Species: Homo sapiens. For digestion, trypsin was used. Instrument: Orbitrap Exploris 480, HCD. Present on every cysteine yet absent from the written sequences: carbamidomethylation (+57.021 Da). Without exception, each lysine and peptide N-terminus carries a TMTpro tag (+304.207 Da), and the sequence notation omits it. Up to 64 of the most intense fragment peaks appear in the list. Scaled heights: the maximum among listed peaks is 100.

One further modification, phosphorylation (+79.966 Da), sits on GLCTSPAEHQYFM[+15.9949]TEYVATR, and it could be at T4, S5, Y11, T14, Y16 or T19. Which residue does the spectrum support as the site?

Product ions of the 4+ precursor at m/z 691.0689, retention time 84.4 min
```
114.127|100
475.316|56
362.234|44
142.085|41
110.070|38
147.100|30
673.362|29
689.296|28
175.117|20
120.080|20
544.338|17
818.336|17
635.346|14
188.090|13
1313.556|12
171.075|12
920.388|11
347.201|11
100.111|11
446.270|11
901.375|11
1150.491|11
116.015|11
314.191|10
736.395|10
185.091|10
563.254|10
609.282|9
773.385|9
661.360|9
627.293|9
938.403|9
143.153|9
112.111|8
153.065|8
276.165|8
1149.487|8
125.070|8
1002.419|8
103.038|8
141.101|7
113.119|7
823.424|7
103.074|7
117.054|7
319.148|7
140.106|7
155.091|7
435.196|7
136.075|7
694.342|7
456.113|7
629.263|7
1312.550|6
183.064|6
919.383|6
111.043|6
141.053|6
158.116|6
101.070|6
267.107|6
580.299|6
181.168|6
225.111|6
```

A modification at Y16 accounts for y5 at 689.296 and y6 at 818.336, whereas one at T14 does not. The ions y2 at 276.165, y3 at 347.201 and y4 at 446.270 fit Y16 and not T19. Putting the modification on Y16 matches y5 at 689.296, y6 at 818.336 and y7 at 919.383; putting it on Y11 does not. Modification site Y16, peptide GLCTSPAEHQYFM[+15.9949]TEY[+79.9663]VATR.

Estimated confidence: 90%
Peak labels: 101.070 is imm. Q | 110.070 is imm. H | 120.080 is imm. F | 136.075 is imm. Y | 175.117 is y1 | 276.165 is y2 | 347.201 is y3 | 362.234 is b1 | 435.196 is int PAEH | 446.270 is y4 | 475.316 is b2 | 563.254 is int PAEHQ | 635.346 is b3 | 689.296 is y5 | 736.395 is b4 | 818.336 is y6 | 823.424 is b5 | 901.375 is y7-H2O | 919.383 is y7 | 1002.419 is y8-CH4SO | 1149.487 is y9-CH4SO | 1150.491 is y9-CH4SO isotope | 1312.550 is y10-CH4SO